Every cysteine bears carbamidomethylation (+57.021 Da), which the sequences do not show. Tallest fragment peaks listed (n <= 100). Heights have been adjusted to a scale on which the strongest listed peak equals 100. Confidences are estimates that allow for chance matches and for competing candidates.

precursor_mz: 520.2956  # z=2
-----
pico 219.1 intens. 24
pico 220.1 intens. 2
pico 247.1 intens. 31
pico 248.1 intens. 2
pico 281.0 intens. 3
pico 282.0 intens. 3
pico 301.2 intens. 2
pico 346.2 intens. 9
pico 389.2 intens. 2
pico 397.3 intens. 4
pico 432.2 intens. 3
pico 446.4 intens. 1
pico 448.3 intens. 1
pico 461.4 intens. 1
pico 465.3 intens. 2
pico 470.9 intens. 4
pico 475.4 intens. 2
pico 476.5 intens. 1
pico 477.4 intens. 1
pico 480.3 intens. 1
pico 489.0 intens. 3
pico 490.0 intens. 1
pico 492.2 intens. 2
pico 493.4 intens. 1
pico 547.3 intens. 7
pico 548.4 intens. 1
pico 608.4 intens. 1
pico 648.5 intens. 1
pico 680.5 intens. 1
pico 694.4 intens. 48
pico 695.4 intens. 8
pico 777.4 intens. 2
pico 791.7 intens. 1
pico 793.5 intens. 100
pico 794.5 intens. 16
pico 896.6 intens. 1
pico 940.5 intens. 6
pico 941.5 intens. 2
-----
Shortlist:
- VFVFDAITK [99%]
Monoisotopic mass: 1038.5750 Da | Mass error: +1.6 ppm | Cleavages seen: 5 of 8 | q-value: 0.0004 | Protein: P110 membrane protein (p110, Q600G1) | Protein positions: 132-140 | Observed mass: 1038.577 Da
Assigned peaks: 793.5 is y7, 694.4 is y6, 247.1 is b2, 219.1 is a2, 794.5 is y7 iso1, 346.2 is b3, 695.4 is y6 iso1, 547.3 is y5, 940.5 is y8, 397.3 is y7++, 470.9 is y8++, 432.2 is y4, 941.5 is y8 iso1, 548.4 is y5 iso1

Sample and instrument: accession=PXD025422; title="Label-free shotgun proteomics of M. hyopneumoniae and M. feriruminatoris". Species in the dataset: Mesomycoplasma hyopneumoniae 232 and Mycoplasma feriruminatoris. The proteins were cleaved with trypsin. For these measurements the instrument was LTQ Orbitrap Velos and fragmentation was done by CID. Fragments were measured at unit resolution, so match them within 0.5 m/z.